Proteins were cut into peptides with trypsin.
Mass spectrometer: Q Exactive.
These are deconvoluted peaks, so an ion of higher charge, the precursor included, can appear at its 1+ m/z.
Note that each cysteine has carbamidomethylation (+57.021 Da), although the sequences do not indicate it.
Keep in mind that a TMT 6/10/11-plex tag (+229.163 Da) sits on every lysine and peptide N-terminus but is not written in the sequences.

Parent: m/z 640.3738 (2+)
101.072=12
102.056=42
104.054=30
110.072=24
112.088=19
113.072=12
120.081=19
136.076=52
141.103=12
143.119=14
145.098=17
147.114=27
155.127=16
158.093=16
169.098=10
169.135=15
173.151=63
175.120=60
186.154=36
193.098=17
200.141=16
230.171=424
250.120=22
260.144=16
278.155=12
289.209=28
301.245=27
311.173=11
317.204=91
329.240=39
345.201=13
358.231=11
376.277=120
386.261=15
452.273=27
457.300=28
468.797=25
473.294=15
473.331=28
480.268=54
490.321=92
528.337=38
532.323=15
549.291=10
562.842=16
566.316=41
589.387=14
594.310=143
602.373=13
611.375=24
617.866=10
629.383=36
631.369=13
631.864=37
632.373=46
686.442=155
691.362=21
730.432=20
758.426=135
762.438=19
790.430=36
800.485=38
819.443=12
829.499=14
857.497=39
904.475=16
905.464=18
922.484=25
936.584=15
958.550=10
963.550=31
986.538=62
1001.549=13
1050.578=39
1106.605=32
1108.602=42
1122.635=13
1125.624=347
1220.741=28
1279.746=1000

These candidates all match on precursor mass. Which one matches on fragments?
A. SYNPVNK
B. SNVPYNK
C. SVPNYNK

Best fit: A

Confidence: high
Interpreted peaks:
mz,ion
136.076,Imm-Y
230.171,cleaved tag
289.209,a1
311.173,internal NPV
317.204,b1
376.277,y1
452.273,a2
473.294,y2-NH3
480.268,b2
490.321,y2
566.316,a3
589.387,y3
594.310,b3
631.369,parent-H2O 2+
631.864,parent-NH3 2+
686.442,y4
691.362,b4
762.438,a5
790.430,b5
800.485,y5
904.475,b6
963.550,y6
1279.746,parent